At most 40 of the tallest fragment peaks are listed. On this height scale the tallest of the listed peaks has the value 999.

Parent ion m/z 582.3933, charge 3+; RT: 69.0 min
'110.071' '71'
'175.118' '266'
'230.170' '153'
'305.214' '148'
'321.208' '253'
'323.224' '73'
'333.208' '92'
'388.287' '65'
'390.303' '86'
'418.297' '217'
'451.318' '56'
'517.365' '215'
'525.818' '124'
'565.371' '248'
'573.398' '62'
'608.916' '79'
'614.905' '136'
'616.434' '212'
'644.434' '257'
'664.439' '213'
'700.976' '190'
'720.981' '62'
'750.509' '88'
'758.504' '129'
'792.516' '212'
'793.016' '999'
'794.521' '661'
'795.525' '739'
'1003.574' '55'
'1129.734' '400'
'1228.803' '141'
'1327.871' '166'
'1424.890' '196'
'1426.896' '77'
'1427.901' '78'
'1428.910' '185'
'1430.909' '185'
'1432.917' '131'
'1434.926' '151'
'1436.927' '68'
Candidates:
* (tmtpro)-IVVPK(tmtpro)AAIVAR (prob. 99%)
Mods: a TMTpro tag on the N-terminus and a TMTpro tag on K5
Formula: C69[13C]14H147N17[15N]4O18
Mass error: -0.2 ppm
Source protein: Thioredoxin-interacting protein (TXNIP, Q9H3M7)
Organism: Homo sapiens
Order not fixed by the main ion series: P4-K5
Ions assigned:
* 175.118 = y_1
* 305.214 = tag ion
* 390.303 = a_1
* 418.297 = b_1
* 517.365 = b_2
* 565.371 = y_8²⁺
* 573.398 = b_5²⁺
* 608.916 = b_6²⁺
* 614.905 = y_9²⁺
* 616.434 = b_3
* 644.434 = b_7²⁺
* 664.439 = y_10²⁺
* 700.976 = b_8²⁺
* 750.509 = b_9²⁺
* 1129.734 = y_8
* 1228.803 = y_9
* 1327.871 = y_10

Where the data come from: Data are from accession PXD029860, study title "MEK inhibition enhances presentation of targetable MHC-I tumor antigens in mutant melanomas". The sample was prepared from Homo sapiens. The study asks how MEK inhibition changes the repertoire of MHC-I-presented peptides in NRAS or BRAF mutant melanoma cell lines. Quantitative immunopeptidomics, with ubiquitination and protein expression profiling, compared MEK inhibitor-treated cells with controls to find upregulated tumor antigens that can then be targeted with pMHC-specific T cell engagers and antibody drug conjugates. Recorded for this sample: strain: SK-MEL-28; material: melanoma cells. The digesting enzyme was trypsin. Instrument used: Orbitrap Exploris 480. Fragmentation used: HCD.